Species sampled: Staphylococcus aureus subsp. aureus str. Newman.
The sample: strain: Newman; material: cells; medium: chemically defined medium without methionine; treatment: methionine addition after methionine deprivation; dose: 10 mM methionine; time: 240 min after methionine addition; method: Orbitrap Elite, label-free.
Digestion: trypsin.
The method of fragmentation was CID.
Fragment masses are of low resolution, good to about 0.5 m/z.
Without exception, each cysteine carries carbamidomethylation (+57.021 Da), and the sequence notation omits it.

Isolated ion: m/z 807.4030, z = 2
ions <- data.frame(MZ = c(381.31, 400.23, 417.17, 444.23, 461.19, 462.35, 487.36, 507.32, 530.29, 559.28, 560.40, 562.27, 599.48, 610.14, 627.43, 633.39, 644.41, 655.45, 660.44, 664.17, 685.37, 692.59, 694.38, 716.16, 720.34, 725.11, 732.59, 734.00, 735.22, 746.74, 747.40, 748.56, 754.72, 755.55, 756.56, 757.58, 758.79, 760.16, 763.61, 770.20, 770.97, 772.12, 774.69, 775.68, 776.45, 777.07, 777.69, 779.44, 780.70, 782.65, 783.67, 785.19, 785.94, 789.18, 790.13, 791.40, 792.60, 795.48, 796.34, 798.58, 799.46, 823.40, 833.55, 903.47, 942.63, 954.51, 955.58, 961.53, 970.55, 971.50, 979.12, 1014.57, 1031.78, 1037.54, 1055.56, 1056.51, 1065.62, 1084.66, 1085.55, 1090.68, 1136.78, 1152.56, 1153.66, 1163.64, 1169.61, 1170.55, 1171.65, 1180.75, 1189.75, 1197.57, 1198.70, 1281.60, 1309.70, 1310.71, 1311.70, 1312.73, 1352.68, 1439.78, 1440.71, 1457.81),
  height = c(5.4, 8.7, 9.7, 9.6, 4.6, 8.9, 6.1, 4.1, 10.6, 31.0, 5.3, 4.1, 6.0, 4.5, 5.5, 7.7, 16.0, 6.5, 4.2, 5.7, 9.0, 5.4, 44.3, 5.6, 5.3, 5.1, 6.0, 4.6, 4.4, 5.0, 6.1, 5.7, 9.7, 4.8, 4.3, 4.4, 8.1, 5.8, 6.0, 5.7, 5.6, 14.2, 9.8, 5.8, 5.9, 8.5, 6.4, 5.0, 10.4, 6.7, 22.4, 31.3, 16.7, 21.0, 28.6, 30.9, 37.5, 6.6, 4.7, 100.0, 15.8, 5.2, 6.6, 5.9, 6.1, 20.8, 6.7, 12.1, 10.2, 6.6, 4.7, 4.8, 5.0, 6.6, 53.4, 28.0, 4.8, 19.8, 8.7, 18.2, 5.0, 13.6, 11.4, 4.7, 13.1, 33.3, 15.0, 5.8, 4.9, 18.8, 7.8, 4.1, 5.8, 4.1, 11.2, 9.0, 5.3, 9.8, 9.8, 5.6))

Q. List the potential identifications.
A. SSLRDTYFNINQR
How sure: secure

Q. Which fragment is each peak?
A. y3-17 (400.23), y3 (417.17), b4 (444.23), y4 (530.29), b5 (559.28), b5 13C (560.40), y5-17 (627.43), y5 (644.41), b6 (660.44), y6 (791.40), parent-18^2 (798.58), b7 (823.40), y7 (954.51), y7 13C (955.58), b8 (970.55), b8 13C (971.50), y8-18 (1037.54), y8 (1055.56), y8 13C (1056.51), b9 (1084.66), b9 13C (1085.55), y9-18 (1152.56), y9-18 13C (1153.66), a10 (1169.61), y9 (1170.55), y9 13C (1171.65), b10 (1197.57), b10 13C (1198.70), y10-17 (1309.70), y10-17 13C (1310.71), b11 (1311.70), b11 13C (1312.73), y11 (1439.78), y11 13C (1440.71)